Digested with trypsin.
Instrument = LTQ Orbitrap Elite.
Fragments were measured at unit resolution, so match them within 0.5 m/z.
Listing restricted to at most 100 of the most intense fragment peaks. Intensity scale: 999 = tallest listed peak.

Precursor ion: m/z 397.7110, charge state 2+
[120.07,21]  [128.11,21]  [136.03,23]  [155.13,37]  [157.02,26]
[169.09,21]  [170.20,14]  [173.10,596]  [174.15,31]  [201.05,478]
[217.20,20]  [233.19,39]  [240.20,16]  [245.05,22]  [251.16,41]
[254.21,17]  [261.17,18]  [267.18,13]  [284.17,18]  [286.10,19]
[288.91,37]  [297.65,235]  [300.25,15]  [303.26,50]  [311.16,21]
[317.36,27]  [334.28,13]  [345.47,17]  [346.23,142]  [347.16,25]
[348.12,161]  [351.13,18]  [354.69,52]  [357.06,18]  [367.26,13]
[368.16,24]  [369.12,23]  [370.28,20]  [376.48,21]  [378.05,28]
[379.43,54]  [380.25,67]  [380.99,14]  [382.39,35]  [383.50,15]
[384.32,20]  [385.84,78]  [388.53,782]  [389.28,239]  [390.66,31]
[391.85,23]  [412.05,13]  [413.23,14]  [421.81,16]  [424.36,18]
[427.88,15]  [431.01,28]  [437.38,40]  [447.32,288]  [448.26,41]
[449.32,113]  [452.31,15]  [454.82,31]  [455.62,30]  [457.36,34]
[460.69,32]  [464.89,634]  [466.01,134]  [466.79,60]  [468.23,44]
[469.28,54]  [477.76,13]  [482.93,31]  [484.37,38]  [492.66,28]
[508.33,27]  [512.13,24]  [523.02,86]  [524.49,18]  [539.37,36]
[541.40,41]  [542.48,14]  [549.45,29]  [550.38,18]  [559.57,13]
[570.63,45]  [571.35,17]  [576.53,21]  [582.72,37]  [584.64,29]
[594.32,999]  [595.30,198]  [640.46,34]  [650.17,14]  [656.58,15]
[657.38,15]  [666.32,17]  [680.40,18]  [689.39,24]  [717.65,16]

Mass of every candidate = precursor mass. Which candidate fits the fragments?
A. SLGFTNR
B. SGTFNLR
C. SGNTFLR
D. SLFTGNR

Option: D; peptide: SLFTGNR. Ion matches (b and y): 6 for A, 3 for B, 2 for C and 9 for D.

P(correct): 90%
Assignments: 120.07 imm(F), 173.10 a2, 201.05 b2, 297.65 y5^2, 346.23 y3, 348.12 b3, 388.53 parent-H2O^2, 447.32 y4, 448.26 y4 13C, 449.32 b4, 594.32 y5, 595.30 y5 13C, 689.39 y6-H2O